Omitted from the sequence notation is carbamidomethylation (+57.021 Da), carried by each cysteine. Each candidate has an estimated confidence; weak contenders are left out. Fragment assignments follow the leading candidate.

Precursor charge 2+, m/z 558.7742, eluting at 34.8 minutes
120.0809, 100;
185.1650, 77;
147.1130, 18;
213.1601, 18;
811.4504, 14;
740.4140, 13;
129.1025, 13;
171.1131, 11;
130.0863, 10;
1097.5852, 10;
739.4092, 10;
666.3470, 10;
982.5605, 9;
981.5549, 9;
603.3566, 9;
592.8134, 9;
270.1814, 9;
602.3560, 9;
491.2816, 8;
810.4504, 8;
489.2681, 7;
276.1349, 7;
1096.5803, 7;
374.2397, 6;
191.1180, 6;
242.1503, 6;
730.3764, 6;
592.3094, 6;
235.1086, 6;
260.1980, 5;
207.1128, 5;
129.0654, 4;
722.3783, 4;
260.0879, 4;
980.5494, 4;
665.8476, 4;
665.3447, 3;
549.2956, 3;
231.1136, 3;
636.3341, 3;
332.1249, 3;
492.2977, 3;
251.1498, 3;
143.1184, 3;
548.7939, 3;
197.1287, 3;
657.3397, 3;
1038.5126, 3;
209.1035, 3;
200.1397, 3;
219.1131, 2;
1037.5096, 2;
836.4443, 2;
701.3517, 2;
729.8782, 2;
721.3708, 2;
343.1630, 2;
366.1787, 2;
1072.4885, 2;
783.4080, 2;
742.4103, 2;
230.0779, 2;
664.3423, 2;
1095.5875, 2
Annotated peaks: 120.0809 Imm-F; 147.1130 y1; 129.1025 y1-H2O; 130.0863 y1-NH3; 489.2681 y4; 374.2397 y3; 260.1980 y2; 636.3341 y5; 343.1630 int DNL; 783.4080 y6
Best candidate: GEFFFDNLK (99%)
PTMs: none
Explained intensity: 32%
Bond coverage: 6 of 8
Observed mass: 1115.534 Da
Stretches of unproven order: G1-F3

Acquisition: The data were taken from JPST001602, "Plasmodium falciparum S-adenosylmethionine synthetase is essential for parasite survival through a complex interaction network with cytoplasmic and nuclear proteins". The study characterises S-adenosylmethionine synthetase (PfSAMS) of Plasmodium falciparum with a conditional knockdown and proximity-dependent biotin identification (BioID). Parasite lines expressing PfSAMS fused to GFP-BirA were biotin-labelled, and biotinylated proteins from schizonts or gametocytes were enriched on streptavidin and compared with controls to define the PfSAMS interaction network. Recorded for this sample: organism: Plasmodium falciparum; strain: NF54; extract: streptavidin pull-down of biotinylated proteins; method: nanoLC-MS/MS Orbitrap Exploris 480 DDA positive mode. Peptides were generated by digestion with trypsin. The fragments were produced by HCD.